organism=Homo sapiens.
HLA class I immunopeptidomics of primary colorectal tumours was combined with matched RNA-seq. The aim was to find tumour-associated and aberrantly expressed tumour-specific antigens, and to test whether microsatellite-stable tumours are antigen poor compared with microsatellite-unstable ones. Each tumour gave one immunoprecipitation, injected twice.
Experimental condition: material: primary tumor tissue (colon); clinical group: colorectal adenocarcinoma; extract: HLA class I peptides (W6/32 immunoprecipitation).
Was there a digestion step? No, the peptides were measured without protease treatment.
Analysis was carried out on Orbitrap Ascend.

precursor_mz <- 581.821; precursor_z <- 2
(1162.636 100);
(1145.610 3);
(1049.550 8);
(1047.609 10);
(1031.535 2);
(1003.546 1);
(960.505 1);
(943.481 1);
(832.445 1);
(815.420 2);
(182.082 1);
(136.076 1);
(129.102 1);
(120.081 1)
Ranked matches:
1. DRRYLQQAL - 90%
Share of listed intensity explained: 89%; Cleavages seen: 4 of 8; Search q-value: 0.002; Protein: Galactoside alpha-(1,2)-fucosyltransferase 2 (FUT2, Q10981); Location: 219-227; Neutral mass: 1161.627 Da
Interpreted peaks:
(1162.636 100) <precursor+>;
(1145.610 3) <?>;
(1049.550 8) <?>;
(1047.609 10) <y8+>;
(1031.535 2) <b8+>;
(1003.546 1) <a8+>;
(960.505 1) <b7+>;
(943.481 1) <b7-NH3+>;
(832.445 1) <b6+>;
(815.420 2) <b6-NH3+>;
(182.082 1) <?>;
(136.076 1) <Y immonium>;
(129.102 1) <?>;
(120.081 1) <?>